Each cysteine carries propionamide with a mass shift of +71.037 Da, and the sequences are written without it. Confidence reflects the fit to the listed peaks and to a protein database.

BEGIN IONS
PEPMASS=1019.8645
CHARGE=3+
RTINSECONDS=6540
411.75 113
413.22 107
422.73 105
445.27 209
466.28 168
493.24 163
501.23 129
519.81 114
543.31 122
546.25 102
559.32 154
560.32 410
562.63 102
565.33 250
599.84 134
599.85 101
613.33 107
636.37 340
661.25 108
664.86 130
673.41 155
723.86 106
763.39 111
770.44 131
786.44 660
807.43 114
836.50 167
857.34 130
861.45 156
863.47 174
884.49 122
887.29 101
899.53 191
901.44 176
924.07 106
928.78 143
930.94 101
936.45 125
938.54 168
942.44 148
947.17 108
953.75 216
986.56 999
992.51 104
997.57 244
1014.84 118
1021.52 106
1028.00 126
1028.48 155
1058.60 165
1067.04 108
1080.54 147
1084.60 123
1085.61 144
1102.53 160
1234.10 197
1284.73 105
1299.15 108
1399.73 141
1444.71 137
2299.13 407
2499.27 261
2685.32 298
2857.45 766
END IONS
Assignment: TVPPAVTGITFLSGGQSEEEASINLNAINK
Reliability: fairly high
Modifications: none | Molecular formula: C133H217N35O47 | Calculated mass: 3056.5666 Da | Matched intensity: 37% | Cleavages seen: 12 of 29 | Protein: Fructose-bisphosphate aldolase A (ALDOA, P04075) | Position in protein: 260-289 | Residues whose order the peaks leave open: T1-V2, P3-V6, T7-I9, T10-F11, G14-S17, E18-A21, N24-L25, A27-K30
Assigned peaks: 445.27 = y4; 559.32 = y5; 565.33 = b6; 786.44 = y7; 836.50 = b9; 899.53 = y8; 930.94 = y18++; 986.56 = y9; 1084.60 = b11; 1085.61 = b11 13C; 1102.53 = y21-H2O++; 1284.73 = b13; 1444.71 = y13; 2499.27 = b25; 2857.45 = y28

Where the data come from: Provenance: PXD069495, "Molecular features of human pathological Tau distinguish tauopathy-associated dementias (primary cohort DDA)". The sample was sourced from Homo sapiens. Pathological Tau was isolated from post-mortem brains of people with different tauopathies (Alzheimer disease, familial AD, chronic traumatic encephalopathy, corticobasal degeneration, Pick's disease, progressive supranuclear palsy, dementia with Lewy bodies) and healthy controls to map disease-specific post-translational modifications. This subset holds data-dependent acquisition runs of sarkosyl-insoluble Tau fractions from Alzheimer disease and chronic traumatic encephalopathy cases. Sample conditions: material: cerebral cortex; clinical group: Alzheimer disease; extract: sarkosyl-insoluble fraction. The digest was prepared with trypsin. Measurements were performed with timsTOF Pro as the instrument.